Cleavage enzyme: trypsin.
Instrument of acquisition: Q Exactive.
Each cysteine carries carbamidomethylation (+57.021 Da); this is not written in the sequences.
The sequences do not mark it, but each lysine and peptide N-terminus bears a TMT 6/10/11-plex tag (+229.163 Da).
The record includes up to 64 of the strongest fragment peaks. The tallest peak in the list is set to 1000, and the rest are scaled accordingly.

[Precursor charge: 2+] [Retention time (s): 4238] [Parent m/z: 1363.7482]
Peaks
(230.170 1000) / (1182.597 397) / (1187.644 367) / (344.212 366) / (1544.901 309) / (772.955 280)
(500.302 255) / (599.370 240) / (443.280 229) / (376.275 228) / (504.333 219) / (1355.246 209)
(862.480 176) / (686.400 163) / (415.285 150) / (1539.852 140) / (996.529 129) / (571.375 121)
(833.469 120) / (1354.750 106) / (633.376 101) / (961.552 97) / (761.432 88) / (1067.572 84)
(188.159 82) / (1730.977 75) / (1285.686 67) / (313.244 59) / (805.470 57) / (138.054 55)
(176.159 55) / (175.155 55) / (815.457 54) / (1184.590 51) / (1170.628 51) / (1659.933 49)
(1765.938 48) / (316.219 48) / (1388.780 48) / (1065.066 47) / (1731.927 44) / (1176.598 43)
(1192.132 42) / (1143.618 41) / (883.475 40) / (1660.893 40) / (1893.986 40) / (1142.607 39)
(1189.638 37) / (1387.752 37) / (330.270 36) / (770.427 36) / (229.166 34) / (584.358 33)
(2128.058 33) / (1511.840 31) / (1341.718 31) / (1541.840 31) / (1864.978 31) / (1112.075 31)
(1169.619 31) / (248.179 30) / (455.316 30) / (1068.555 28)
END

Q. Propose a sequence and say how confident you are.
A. NVGVSFYADKPEVTQEQK (almost certain, 99%)

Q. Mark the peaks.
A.
* 230.170 = tag ion
* 316.219 = a1+
* 344.212 = b1+
* 376.275 = y1+
* 415.285 = a2+
* 443.280 = b2+
* 455.316 = internal KP
* 500.302 = b3+
* 504.333 = y2+
* 571.375 = a4+
* 584.358 = internal KPE
* 599.370 = b4+
* 633.376 = y3+
* 686.400 = b5+
* 761.432 = y4+
* 770.427 = b10++
* 772.955 = y9++
* 805.470 = a6+
* 815.457 = b6-H2O+
* 833.469 = b6+
* 862.480 = y5+
* 883.475 = b12++
* 961.552 = y6+
* 996.529 = b7+
* 1067.572 = b8+
* 1112.075 = b16++
* 1142.607 = y16++
* 1170.628 = y8-NH3+
* 1182.597 = b9+
* 1187.644 = y8+
* 1354.750 = p-H2O++
* 1355.246 = p-NH3++
* 1539.852 = b10+
* 1544.901 = y9+
* 1659.933 = y10+
* 1730.977 = y11+
* 1765.938 = b12+

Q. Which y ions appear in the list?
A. y1, y2, y3, y4, y5, y6, y8, y9, y10, y11 and y16.

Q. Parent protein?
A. Alpha-1-acid glycoprotein (ORM1, Q3SZR3), residues 140 to 157; number of other genes with the same peptide: 2.